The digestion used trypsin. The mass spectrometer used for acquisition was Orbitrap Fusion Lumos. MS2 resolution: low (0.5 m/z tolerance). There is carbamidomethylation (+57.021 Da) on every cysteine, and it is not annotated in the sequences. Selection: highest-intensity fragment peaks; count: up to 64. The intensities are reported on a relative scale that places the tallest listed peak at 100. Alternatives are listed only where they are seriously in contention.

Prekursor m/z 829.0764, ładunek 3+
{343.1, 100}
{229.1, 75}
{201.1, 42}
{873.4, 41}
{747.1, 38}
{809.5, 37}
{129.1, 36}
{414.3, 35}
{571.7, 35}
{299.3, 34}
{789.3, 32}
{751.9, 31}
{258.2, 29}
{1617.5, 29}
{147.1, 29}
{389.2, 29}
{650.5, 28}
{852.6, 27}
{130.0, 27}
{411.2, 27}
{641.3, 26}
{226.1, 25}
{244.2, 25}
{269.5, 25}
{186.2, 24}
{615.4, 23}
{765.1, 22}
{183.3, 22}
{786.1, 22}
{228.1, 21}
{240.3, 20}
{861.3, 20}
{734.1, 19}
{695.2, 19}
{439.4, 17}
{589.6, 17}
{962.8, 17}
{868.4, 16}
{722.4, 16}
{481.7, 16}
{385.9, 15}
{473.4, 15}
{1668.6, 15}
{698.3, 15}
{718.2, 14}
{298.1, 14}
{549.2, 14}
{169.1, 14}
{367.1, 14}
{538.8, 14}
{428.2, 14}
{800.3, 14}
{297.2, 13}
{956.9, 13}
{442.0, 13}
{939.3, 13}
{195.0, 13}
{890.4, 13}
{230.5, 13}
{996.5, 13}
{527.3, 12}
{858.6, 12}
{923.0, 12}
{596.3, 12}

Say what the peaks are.
147.1 [y1] | 389.2 [y3] | 195.0 [y3 2+] | 873.4 [y7] | 615.4 [y11 2+] | 751.9 [y14 2+] | 809.5 [y15 2+] | 923.0 [y17 2+] | 229.1 [b2] | 343.1 [b3] | 414.3 [b4] | 527.3 [b5] | 641.3 [b6] | 868.4 [b8] | 129.1 [y1-H2O] | 258.2 [y2-H2O] | 201.1 [a2] | 571.7 [y10 2+ or y16-H2O 3+]

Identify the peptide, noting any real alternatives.
VENALNNLDDSASPGDRQSLLEK
Conf.: confident